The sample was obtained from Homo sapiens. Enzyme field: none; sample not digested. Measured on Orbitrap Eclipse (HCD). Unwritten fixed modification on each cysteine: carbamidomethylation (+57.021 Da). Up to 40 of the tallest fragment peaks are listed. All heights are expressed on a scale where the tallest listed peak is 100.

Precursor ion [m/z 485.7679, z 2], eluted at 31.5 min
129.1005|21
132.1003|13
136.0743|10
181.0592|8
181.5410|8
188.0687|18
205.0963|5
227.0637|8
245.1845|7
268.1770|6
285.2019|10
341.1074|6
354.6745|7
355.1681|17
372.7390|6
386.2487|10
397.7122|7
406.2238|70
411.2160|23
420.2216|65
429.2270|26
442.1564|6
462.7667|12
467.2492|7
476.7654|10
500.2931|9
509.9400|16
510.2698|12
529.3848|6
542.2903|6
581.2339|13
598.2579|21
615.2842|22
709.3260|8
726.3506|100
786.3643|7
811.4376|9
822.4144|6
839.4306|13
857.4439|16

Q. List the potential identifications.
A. [Gln->pyro-Glu]-QDNTRKII - 99%

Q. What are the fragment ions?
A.
132.10	y1
245.18	y2
529.38	y4
372.74	y6^2
227.06	b2
341.11	b3
442.16	b4
598.26	b5
726.35	b6
839.43	b7
420.22	b7^2
581.23	b5-NH3
709.33	b6-NH3
354.67	b6-H2O^2
355.17	b6-NH3^2
822.41	b7-NH3
411.22	b7-H2O^2
811.44	a7
476.77	parent-H2O^2
285.20	internal RK
386.25	internal TRK
500.29	internal NTRK

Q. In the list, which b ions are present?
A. b2, b3, b4, b5, b6 and b7.

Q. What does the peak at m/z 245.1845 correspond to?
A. m/z 245.1845 represents y2, namely the last 2 residues (II), charge 1+.

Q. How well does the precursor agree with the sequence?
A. The calculated m/z comes out at 485.7694, for an error of -3.2 ppm.

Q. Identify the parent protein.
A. Prolactin-inducible protein (PIP, P12273), residues 29 to 36.